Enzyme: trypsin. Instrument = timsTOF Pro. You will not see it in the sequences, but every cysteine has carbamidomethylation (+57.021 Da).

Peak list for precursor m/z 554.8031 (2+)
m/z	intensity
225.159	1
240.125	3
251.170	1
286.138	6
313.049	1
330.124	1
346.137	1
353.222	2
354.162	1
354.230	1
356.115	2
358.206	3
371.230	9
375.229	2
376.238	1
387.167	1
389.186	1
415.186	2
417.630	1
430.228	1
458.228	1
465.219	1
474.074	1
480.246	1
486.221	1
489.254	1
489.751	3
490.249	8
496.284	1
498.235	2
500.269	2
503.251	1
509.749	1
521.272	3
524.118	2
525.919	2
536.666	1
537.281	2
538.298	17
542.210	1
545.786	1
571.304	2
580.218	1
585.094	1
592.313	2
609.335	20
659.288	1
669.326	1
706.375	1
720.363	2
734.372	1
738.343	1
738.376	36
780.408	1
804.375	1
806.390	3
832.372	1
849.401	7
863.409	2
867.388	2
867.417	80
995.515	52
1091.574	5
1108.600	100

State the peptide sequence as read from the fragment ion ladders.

The 2+ precursor ion, m/z 554.8031, has neutral mass 1107.592 Da.

y series, reading in from the C-terminus, initial value water plus a proton (19.018):
y? 375.229: +356.211 = an unresolved gap
y? 538.298: +163.069 = Y
y? 609.335: +71.037 = A
y? 738.376: +129.041 = E
y? 867.417: +129.041 = E
y? 995.515: +128.098 = K
Last y ion to MH+: 113.08 = L/I

b series (read from the N-terminus; start 1.007, a proton):
b? 371.230: +370.223 = an unresolved gap
b? 500.269: +129.039 = E
b? 571.304: +71.035 = A
b? 734.372: +163.068 = Y
MH+ - H2O - last b ion: 356.22 = an unresolved gap

From these steps alone: LKEEAY{356.211}. Any L could be I.

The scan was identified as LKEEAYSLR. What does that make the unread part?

356.211: SLR, 356.217 by calculation
Calculated mass 1107.592 Da; observed 1107.592 Da.

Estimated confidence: 0.99
Peak identities:
m/z 1108.600: precursor
m/z 867.417: y7
m/z 995.515: y8
m/z 738.376: y6
m/z 609.335: y5
m/z 538.298: y4
m/z 371.230: b3
m/z 849.401: y7-18
m/z 489.751: y8-17^2
m/z 521.272: y4-17
m/z 358.206: y3-17
m/z 500.269: b4
m/z 353.222: b3-18
m/z 375.229: y3
m/z 720.363: y6-18
m/z 571.304: b5
m/z 592.313: y5-17
m/z 225.159: b2-17
m/z 489.254: y8-18^2
m/z 804.375: b7-17
m/z 734.372: b6
m/z 706.375: a6